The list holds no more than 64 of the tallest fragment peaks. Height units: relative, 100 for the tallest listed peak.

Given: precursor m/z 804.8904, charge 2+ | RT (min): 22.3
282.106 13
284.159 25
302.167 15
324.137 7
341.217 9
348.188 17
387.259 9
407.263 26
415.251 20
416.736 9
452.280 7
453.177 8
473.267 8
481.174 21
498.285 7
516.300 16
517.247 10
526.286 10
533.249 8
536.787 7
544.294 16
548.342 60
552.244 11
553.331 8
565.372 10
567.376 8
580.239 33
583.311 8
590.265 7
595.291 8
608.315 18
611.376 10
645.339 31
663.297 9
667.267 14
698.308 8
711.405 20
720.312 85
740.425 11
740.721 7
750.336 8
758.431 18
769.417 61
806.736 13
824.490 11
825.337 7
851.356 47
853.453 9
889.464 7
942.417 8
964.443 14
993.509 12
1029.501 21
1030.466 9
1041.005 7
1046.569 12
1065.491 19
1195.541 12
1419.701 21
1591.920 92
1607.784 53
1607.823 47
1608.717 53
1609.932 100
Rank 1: STILETLMGDEASNK
Match confidence: confident, 99%
Modified residues: none; Chemical formula: C66H113N17O27S; Calculated mass: 1607.7713 Da; Error: -3.1 ppm; Matched intensity: 29%; Cleavages seen: 8 of 14; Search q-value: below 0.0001; Protein: rRNA-processing protein FCF2 (FCF2, Q12035); Observed mass: 1607.766 Da
Fragment ions: {"720.312": "y_7", "851.356": "y_8", "645.339": "b_6", "284.159": "b_3-H2O", "415.251": "b_4", "1065.491": "y_10", "758.431": "b_7", "348.188": "y_3", "544.294": "b_5", "516.300": "a_5", "302.167": "b_3", "964.443": "y_9", "740.425": "b_7-H2O", "526.286": "b_5-H2O", "663.297": "y_6", "387.259": "a_4", "533.249": "y_10^2", "889.464": "b_8"}

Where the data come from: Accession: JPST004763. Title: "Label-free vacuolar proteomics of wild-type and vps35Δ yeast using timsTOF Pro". The material is from Saccharomyces cerevisiae. Sample details: strain: BY4741; material: isolated vacuoles; genotype: vps35 deletion; time: stationary phase. The protein sample was treated with trypsin for digestion. MS instrument: timsTOF Pro.